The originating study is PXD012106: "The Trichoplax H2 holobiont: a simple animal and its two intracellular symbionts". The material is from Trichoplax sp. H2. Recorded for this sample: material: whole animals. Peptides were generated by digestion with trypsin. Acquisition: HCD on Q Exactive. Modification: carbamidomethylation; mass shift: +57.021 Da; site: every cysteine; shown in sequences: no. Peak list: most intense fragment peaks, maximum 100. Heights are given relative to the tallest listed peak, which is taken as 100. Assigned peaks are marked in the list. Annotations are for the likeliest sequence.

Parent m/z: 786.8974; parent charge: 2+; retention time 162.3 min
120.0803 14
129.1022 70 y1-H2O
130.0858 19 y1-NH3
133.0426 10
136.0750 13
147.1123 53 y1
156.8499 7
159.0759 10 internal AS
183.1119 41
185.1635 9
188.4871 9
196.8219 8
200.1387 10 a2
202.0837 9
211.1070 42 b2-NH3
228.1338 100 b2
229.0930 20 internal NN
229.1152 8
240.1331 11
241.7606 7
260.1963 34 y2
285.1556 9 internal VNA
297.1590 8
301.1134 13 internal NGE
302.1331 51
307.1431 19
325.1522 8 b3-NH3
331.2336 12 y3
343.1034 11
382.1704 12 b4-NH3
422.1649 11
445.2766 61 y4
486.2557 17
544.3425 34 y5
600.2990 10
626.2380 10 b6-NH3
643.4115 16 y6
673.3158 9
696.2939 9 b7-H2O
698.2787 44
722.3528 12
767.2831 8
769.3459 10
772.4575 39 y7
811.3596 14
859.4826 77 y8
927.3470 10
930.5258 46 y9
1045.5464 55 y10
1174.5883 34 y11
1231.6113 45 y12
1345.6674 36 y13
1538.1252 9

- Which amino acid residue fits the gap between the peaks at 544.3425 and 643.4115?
  Gap: 99.0690 | Match: valine (V) | Residue mass: 99.0684

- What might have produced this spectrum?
  LNNGEDASEVVNAIK
Estimated probability: 99%

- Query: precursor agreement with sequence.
  +0.7 ppm, based on a calculated m/z of 786.8968.

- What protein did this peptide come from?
  Ran-GTPase activating protein 1 C-terminal domain-containing protein (TRIADDRAFT_56415, B3RY26, Trichoplax adhaerens), residues 31 to 45.

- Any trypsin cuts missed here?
  Zero missed sites.

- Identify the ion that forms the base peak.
  Ion: b2. m/z: 228.1338. Corresponds to the first 2 residues (LN), charge 1+.